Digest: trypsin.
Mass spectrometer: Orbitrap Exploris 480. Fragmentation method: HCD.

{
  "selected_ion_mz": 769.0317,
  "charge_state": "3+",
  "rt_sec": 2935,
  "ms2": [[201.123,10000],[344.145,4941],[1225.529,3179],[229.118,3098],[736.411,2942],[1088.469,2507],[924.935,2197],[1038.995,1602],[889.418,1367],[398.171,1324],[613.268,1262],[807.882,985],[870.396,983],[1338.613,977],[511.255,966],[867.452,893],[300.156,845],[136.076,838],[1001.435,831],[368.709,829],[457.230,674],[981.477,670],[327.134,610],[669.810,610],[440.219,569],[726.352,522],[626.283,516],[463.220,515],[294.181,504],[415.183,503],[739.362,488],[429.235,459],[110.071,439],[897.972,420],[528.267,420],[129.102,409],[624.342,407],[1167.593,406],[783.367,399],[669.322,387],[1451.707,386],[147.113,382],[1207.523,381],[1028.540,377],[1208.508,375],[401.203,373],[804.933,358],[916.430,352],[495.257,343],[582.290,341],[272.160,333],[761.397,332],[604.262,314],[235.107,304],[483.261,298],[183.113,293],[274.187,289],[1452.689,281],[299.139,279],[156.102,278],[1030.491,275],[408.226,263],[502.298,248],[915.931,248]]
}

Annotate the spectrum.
[(147.113, "y1 +K"), (294.181, "y2 +F"), (408.226, "y3 +N"), (495.257, "y4 +S"), (582.290, "y5 +S"), (669.322, "y6 +S"), (783.367, "y7 +N"), (870.396, "y8 +S"), (1001.435, "y9 +M"), (1088.469, "y10 +S"), (1225.529, "y11 +H"), (613.268, "y11^2"), (1338.613, "y12 +I"), (669.810, "y12^2"), (1451.707, "y13 +L"), (726.352, "y13^2"), (807.882, "y14^2 +Y"), (889.418, "y15^2 +Y"), (924.935, "y16^2 +A"), (981.477, "y17^2 +I"), (1038.995, "y18^2 +D"), (229.118, "b2 +DI"), (344.145, "b3 +D"), (457.230, "b4 +I"), (528.267, "b5 +A"), (129.102, "y1-18"), (1207.523, "y11-18"), (1208.508, "y11-17"), (604.262, "y11-18^2"), (915.931, "y16-18^2"), (201.123, "a2"), (429.235, "a4"), (235.107, "AY internal"), (299.139, "YY-28 internal"), (300.156, "DIA internal"), (327.134, "YY internal"), (398.171, "AYY internal"), (440.219, "YYL internal"), (463.220, "DIAY internal"), (511.255, "IAYY internal"), (110.071, "imm. H"), (136.076, "imm. Y"), (916.430, "y16-18^2 isotope")]

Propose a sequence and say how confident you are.
1) DIDIAYYLIHSMSNSSSNFK - 99%